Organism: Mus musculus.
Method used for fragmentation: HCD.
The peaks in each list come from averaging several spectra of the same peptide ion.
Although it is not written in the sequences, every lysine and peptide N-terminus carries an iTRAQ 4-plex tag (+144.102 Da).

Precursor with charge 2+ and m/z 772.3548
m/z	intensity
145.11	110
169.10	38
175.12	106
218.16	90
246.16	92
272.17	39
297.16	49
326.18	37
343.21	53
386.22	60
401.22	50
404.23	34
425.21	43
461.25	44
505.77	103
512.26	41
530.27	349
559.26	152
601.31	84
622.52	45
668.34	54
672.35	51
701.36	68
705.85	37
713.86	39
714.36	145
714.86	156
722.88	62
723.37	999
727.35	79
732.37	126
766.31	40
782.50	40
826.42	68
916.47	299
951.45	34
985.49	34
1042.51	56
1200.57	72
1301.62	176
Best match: TGTGS[+79.9663]PFAGNSPAR (prob. 0.99)
Modifications: phosphorylation on S5
Share of listed intensity explained: 61%
Bond coverage: 8 of 13
Protein match: Zinc finger CCCH domain-containing protein 4 (Zc3h4, Q6ZPZ3)
Order not shown by the fragments: G2-T3, P6-F7, G9-S11, P12-A13
Peak identities: 145.11 [intact tag] | 169.10 [int(PA)] | 175.12 [y1] | 218.16 [a1] | 246.16 [b1] | 326.18 [y3-NH3] | 343.21 [y3] | 386.22 [b3-H2O] | 404.23 [b3] | 461.25 [b4] | 530.27 [b5-H3PO4] | 601.31 [y6] | 672.35 [y7] | 723.37 [precursor-H3PO4(2+)] | 916.47 [y9] | 985.49 [y10-H3PO4] | 1042.51 [y11-H3PO4] | 1200.57 [b12-H3PO4]